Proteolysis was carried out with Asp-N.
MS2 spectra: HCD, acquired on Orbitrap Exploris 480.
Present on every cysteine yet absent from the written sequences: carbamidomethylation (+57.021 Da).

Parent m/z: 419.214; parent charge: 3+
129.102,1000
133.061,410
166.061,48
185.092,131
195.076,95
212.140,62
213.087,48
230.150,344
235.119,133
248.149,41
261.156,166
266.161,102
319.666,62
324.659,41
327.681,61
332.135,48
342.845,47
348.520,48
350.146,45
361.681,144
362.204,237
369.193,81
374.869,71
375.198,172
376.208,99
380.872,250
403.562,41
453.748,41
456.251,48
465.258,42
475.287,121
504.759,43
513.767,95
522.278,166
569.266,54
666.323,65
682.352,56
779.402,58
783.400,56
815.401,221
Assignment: DPHKSSEITKN
Posterior probability: 99%
Modified residues: none | Formula: C52H86N16O20 | Calculated monoisotopic mass: 1254.6204 Da | Share of listed intensity explained: 39% | Cleavages seen: 7 of 10 | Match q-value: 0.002 | Precursor neutral mass: 1254.620 Da | Cleavage: one end was not made by the enzyme
Peak assignments: 133.061: y1 | 261.156: y2 | 362.204: y3 | 475.287: y4 | 453.748: y8^2+ | 522.278: y9^2+ | 348.520: y9^3+ | 380.872: y10^3+ | 213.087: b2 | 350.146: b3 | 513.767: y9-NH3^2+ | 195.076: b2-H2O | 332.135: b3-H2O | 185.092: a2 | 666.323: internal PHKSSE